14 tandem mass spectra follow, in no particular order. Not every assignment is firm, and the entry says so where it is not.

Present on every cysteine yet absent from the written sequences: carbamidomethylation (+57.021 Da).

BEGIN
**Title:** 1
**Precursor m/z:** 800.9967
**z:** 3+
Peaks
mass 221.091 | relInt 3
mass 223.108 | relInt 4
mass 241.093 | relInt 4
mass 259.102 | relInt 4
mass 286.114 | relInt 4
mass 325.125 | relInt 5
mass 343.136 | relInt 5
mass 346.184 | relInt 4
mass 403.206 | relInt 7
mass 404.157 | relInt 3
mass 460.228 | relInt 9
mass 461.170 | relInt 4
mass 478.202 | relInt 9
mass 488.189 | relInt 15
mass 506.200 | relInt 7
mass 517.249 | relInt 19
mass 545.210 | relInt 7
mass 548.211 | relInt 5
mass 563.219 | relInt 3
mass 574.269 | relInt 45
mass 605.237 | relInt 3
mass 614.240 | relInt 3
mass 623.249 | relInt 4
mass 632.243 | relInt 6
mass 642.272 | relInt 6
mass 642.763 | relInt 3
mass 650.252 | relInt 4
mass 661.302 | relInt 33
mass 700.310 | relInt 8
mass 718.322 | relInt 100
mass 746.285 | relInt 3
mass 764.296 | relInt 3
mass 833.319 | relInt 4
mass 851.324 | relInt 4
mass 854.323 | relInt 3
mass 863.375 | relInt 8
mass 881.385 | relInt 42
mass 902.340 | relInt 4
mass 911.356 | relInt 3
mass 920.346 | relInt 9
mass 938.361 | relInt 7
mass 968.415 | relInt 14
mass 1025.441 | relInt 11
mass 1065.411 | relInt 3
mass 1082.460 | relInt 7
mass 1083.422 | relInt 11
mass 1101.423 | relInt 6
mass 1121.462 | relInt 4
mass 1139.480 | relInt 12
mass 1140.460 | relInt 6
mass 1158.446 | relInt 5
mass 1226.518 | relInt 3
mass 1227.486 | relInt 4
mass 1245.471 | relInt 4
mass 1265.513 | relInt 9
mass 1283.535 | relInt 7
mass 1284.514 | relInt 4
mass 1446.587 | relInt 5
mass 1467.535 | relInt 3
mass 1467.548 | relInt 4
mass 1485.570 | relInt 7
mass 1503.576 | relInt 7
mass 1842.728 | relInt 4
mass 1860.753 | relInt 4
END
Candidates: unassigned

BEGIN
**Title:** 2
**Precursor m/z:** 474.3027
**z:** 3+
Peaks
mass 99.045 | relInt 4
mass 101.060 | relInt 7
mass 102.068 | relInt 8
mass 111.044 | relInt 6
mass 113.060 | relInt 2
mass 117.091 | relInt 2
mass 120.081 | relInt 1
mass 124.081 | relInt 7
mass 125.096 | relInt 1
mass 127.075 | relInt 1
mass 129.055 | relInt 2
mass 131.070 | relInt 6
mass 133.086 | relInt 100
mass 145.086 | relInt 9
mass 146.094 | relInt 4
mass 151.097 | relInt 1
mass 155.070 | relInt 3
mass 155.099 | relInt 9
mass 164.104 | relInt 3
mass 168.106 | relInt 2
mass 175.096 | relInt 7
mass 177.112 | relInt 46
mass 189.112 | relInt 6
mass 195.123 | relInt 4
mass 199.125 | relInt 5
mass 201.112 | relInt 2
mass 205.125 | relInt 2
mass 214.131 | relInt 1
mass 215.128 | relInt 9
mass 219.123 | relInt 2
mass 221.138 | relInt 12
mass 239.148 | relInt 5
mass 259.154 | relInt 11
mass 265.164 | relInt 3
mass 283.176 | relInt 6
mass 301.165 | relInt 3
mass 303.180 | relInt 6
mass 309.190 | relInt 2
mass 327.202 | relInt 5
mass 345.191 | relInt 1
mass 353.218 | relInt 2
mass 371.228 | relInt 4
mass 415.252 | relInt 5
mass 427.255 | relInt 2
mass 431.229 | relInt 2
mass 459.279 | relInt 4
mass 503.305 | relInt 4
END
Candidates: no confident match

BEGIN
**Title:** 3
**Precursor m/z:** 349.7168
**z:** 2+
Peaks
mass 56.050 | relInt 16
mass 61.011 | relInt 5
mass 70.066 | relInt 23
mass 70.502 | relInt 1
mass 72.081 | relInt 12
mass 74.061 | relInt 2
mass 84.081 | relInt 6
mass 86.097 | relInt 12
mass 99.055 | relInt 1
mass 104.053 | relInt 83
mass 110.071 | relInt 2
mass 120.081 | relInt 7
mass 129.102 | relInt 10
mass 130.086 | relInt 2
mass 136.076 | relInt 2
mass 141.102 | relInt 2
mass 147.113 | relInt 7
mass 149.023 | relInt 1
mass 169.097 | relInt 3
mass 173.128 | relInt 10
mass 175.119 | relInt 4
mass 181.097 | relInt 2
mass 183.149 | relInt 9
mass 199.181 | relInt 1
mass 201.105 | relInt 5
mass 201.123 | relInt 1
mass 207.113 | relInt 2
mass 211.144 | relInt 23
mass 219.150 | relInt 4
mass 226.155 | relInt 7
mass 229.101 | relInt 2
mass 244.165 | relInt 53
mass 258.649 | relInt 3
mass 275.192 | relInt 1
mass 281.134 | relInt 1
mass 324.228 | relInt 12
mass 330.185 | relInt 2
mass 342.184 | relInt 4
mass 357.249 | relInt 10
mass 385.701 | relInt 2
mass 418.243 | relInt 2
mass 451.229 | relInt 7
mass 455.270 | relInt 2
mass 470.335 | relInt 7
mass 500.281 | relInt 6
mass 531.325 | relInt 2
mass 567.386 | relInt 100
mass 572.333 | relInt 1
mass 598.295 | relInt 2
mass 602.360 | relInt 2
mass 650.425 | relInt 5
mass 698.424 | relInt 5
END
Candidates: no peptide assigned

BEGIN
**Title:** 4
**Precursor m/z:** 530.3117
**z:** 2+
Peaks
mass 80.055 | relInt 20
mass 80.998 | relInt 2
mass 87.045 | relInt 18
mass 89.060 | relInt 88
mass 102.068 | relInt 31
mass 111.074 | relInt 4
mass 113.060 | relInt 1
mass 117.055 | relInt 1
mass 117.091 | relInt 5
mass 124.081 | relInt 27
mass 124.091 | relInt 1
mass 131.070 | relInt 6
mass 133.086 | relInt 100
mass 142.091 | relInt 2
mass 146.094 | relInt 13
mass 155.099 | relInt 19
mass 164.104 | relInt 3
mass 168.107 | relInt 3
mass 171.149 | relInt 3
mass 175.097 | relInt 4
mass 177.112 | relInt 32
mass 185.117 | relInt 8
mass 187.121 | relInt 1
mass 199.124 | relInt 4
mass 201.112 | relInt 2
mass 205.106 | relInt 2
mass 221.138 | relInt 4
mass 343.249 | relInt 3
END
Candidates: none found

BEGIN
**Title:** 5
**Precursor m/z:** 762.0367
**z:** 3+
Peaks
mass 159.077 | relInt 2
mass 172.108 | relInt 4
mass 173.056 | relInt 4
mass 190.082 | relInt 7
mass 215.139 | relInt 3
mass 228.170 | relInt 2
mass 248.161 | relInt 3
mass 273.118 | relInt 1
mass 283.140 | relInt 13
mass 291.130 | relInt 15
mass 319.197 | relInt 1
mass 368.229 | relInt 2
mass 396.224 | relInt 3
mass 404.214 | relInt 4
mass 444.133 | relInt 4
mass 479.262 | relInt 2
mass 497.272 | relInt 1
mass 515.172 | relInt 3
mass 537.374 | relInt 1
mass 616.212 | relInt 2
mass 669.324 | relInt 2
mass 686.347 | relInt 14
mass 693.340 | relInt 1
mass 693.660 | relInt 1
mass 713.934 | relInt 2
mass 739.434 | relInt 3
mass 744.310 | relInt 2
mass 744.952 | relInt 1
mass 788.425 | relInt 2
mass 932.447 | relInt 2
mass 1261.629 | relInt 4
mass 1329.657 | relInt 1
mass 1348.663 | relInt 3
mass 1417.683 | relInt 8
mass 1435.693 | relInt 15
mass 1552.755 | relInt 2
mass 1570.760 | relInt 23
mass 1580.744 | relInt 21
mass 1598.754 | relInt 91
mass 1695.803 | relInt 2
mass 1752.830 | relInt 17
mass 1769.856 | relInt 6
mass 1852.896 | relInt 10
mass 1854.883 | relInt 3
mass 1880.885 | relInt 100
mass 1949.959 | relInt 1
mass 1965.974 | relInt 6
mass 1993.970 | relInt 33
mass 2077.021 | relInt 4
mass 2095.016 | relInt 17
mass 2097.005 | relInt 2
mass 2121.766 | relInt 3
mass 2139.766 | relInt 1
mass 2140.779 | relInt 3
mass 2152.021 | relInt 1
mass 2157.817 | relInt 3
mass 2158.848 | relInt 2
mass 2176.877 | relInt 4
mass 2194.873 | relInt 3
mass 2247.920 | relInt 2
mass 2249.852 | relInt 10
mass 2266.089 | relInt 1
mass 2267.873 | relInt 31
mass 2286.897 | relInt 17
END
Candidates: unassigned

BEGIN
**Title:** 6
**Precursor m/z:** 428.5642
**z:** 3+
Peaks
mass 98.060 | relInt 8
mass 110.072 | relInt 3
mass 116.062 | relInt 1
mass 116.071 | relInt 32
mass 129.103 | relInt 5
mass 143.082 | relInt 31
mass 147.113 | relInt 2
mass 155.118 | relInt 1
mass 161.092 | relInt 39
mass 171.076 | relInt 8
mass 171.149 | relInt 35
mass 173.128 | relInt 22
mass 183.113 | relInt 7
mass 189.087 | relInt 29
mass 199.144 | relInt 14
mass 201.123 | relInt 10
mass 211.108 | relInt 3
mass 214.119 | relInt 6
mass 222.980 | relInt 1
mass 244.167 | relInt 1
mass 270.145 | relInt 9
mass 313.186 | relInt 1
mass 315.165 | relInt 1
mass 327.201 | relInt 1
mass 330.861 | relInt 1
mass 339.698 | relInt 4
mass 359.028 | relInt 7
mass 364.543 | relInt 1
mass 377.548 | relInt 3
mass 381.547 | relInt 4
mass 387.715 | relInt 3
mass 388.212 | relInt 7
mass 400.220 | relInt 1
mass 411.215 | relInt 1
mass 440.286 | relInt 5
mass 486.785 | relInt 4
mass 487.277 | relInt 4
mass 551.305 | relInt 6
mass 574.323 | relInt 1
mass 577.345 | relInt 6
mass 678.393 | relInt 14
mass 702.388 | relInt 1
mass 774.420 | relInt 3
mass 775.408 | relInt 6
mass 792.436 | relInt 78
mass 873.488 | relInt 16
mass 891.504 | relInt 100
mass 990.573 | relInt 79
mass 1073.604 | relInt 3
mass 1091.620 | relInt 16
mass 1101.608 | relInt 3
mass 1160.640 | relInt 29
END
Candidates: no peptide assigned

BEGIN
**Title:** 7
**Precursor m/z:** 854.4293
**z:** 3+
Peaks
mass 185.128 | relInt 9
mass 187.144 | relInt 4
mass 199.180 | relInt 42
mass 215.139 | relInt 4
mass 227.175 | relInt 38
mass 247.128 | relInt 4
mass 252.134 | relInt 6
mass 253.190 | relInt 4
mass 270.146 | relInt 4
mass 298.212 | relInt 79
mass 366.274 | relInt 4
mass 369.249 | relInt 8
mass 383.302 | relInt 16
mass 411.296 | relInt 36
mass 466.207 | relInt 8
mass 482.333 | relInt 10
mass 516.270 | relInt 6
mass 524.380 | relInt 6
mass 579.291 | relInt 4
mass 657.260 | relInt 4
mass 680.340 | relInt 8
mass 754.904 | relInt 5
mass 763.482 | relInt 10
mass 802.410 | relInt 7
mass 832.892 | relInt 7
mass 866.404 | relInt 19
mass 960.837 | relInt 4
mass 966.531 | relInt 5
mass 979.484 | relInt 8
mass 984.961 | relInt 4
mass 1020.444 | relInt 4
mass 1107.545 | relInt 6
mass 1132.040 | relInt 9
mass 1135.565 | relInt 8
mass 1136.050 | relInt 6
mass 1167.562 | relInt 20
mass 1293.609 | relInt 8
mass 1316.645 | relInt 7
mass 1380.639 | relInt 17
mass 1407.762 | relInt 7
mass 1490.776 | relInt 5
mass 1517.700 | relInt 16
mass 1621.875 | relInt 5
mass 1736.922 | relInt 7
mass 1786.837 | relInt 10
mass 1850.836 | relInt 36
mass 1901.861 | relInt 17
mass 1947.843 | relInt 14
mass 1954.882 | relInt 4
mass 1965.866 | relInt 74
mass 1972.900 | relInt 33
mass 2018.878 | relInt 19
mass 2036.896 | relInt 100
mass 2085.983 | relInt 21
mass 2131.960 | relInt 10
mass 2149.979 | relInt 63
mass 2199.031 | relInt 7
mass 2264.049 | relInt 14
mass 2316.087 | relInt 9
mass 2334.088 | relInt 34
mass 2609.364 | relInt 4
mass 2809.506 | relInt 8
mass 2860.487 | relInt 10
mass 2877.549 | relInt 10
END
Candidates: no confident match

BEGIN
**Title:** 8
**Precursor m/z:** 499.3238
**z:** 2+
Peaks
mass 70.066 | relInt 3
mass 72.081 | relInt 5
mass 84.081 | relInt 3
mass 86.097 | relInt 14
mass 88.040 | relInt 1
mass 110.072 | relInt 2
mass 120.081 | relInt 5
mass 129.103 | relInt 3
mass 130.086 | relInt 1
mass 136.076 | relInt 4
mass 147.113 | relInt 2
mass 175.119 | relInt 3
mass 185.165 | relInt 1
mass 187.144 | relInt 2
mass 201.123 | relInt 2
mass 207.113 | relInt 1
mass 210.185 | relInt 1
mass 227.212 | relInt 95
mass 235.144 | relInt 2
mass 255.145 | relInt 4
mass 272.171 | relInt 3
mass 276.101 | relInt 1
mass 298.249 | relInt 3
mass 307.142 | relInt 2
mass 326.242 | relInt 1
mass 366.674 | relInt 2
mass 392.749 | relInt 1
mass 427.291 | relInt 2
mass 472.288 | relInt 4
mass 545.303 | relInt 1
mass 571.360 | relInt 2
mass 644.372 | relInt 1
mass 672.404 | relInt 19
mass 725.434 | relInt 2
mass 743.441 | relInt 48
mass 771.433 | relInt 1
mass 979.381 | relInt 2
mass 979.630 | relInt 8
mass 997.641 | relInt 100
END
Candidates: unassigned

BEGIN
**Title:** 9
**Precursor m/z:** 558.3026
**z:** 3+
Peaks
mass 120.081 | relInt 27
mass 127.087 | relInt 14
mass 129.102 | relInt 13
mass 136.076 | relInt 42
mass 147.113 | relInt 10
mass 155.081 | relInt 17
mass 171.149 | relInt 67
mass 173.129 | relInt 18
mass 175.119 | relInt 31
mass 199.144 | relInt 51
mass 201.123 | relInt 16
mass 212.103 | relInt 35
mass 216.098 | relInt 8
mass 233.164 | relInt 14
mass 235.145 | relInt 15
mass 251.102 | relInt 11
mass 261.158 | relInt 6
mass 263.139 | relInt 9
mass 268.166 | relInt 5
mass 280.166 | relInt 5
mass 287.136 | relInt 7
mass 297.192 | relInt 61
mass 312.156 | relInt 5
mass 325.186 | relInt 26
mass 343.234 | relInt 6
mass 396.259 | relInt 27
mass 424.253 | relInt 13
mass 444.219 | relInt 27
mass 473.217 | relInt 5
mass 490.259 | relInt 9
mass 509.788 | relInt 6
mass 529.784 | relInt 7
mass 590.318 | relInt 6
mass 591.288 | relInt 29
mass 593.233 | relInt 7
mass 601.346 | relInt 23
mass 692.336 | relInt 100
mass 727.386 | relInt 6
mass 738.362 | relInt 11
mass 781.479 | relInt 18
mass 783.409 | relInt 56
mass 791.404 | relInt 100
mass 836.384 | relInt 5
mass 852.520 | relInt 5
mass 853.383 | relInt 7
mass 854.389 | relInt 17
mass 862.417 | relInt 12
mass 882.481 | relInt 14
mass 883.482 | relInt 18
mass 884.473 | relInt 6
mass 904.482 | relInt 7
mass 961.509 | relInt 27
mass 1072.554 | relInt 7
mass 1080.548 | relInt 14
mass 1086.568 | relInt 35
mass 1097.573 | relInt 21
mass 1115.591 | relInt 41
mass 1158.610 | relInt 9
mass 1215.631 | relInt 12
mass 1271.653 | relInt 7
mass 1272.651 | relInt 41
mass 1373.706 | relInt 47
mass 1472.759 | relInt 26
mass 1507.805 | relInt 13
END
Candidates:
* FRPSIPLSQEELEK, 0.35
* something else, 0.65
Labelled peaks: immonium F (120.081); y(1)-H2O (129.102); y(1) (147.113); b(5) (601.346); y(7) (862.417); y(9) (1072.554); y(13)-H2O (1507.805)

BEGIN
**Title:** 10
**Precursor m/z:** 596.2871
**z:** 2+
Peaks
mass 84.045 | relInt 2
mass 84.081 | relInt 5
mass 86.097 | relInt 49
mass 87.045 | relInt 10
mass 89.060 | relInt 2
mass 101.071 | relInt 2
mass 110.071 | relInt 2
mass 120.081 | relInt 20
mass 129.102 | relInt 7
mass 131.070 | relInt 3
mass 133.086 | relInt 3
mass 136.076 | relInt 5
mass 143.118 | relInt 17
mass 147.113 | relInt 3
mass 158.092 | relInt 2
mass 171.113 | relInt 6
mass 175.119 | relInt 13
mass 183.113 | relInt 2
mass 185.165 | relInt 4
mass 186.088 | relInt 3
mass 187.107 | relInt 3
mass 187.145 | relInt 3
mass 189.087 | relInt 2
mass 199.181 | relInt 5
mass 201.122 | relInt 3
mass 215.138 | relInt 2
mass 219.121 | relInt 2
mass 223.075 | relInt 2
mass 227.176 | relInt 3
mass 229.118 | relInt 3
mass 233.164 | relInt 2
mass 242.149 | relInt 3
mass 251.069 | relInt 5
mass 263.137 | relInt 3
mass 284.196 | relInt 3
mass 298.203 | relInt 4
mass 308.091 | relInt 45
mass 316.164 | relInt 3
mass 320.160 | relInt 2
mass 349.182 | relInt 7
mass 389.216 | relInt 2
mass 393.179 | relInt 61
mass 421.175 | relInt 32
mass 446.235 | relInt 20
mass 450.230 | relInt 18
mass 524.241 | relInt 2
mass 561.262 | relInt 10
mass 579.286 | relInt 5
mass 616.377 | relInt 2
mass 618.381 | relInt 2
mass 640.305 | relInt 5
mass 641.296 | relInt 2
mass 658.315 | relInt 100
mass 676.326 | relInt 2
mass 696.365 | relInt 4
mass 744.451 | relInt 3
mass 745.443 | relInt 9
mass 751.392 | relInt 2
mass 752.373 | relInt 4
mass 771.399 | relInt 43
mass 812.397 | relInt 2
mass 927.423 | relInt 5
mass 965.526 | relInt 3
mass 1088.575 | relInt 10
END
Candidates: unidentified

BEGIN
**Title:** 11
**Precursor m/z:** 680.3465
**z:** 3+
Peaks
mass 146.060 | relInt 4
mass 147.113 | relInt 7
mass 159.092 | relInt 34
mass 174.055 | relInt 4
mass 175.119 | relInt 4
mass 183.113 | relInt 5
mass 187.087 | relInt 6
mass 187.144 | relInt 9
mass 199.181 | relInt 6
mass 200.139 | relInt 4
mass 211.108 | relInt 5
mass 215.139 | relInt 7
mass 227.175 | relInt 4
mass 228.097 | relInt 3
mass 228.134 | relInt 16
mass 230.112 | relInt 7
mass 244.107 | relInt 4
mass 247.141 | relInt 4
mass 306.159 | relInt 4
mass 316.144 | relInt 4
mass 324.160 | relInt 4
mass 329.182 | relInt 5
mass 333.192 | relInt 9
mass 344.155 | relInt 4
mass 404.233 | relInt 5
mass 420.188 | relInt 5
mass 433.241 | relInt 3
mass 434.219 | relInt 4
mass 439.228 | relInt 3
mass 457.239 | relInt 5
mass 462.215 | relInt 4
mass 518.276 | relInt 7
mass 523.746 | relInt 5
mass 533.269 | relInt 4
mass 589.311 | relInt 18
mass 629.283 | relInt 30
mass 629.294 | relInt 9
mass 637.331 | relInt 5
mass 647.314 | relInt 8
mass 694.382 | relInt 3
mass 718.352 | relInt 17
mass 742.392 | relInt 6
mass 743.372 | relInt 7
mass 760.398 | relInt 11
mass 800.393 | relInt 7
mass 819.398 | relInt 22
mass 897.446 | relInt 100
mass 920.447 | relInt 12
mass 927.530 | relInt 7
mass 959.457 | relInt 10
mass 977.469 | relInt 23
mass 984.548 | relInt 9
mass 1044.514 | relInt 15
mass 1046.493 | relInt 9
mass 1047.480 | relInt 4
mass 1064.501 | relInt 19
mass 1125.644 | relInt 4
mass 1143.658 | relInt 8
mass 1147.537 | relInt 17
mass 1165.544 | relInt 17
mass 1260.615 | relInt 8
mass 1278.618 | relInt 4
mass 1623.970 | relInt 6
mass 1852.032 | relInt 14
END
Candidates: unassigned

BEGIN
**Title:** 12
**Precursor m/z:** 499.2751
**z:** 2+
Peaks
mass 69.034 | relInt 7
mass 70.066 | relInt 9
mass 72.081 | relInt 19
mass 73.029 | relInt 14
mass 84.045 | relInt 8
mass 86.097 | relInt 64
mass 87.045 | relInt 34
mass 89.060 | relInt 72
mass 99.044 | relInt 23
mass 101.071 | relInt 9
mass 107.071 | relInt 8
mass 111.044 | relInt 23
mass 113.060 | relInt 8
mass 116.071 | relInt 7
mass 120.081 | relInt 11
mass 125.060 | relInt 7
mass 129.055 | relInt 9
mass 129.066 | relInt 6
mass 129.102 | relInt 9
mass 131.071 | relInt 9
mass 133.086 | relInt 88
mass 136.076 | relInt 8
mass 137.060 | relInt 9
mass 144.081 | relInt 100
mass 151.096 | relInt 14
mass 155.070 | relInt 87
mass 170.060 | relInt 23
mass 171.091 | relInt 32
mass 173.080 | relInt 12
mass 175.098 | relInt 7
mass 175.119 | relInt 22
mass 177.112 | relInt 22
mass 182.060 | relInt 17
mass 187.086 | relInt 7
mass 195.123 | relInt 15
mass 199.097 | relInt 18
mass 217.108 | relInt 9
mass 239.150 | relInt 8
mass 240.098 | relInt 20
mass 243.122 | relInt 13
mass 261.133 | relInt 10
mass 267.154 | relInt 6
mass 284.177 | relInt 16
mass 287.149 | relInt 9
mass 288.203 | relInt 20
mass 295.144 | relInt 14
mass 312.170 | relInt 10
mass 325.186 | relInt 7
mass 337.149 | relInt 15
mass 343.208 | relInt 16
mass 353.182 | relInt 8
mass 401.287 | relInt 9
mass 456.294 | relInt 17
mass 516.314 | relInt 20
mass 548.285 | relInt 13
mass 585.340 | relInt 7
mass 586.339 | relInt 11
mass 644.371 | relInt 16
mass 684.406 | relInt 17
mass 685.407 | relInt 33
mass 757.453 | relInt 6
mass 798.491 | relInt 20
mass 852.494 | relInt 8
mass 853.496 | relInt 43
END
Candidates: no reliable match

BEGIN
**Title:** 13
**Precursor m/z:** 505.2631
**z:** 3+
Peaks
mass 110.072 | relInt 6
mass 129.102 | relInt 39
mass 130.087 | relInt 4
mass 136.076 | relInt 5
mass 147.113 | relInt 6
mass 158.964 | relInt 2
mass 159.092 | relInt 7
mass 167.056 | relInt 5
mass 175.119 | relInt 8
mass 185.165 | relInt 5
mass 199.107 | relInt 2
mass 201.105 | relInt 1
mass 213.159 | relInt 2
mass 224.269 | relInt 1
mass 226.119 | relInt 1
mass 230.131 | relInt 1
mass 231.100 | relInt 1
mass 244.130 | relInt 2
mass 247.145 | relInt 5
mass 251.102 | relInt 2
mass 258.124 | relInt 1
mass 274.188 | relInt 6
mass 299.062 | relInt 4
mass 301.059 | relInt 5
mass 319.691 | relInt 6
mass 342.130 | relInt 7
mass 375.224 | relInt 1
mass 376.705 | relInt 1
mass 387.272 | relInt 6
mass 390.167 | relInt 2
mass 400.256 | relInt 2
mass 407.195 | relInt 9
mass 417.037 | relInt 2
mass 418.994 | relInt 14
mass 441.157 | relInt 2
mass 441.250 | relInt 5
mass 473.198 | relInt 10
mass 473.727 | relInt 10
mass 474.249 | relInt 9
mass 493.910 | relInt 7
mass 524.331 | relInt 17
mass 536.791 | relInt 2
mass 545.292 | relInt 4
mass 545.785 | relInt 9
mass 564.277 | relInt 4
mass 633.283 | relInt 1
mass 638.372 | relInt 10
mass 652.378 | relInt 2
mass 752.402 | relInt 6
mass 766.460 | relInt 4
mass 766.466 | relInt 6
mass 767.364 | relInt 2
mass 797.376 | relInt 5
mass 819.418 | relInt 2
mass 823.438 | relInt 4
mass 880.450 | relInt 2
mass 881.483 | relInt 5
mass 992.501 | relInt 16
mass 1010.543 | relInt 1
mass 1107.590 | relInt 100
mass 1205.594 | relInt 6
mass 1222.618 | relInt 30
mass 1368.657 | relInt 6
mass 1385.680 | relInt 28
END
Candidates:
* KYDPEDKNHIVR, 0.99
Labelled peaks: immonium H (110.072); immonium Y (136.076); y(1) (175.119); IV-CO internal (185.165); IV internal (213.159); DK internal (244.130); y(2) (274.188); y(5) 2+ (319.691); DPE internal (342.130); y(6)-NH3 2+ (375.224); y(3) (387.272); b(3)-NH3 (390.167); b(3) (407.195); y(7) 2+ (441.250); y(4) (524.331); y(9)-H2O 2+ (545.292); y(9)-NH3 2+ (545.785); b(5) (633.283); y(5) (638.372); y(6) (766.466); y(7) (881.483); y(8) (1010.543); y(9) (1107.590); y(10)-NH3 (1205.594); y(10) (1222.618); y(11)-NH3 (1368.657); y(11) (1385.680)

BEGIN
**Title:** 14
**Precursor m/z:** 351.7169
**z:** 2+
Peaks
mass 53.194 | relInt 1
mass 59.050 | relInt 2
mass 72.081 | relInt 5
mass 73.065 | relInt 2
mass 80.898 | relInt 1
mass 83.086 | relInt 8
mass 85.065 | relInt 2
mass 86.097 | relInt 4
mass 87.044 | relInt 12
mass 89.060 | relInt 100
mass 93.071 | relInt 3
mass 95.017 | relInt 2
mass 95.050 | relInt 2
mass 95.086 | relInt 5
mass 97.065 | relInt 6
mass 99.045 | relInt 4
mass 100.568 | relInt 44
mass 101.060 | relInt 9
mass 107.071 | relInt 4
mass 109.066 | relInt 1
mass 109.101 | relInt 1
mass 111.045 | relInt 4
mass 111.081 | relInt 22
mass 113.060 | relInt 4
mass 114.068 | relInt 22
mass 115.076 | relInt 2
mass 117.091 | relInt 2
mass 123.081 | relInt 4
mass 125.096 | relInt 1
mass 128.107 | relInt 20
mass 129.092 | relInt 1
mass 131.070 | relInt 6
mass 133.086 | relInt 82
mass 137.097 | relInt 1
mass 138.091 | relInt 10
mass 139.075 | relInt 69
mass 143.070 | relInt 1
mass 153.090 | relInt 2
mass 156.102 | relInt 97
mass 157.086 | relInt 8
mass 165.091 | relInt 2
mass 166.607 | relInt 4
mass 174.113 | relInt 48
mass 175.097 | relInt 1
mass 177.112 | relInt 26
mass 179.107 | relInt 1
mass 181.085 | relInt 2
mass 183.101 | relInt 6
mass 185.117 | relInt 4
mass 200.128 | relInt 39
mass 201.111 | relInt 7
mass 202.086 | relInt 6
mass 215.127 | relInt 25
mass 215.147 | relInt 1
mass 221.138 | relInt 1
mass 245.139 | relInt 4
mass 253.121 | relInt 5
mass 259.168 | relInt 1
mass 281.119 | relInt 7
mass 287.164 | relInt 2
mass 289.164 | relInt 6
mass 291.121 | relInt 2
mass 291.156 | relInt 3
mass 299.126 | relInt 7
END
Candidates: no confident match

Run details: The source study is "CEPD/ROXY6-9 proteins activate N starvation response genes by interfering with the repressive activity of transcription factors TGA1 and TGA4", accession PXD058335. Sample from Arabidopsis thaliana. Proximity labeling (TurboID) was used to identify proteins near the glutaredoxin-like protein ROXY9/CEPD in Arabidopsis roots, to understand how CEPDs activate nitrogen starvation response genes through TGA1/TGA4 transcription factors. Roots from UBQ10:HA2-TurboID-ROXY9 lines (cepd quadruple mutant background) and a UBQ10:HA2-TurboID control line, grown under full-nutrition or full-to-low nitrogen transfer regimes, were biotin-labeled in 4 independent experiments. Peptides were generated by digestion with trypsin. Data acquired on Q Exactive HF. Where isotope peaks gave a fragment's charge, it was converted to its singly charged m/z.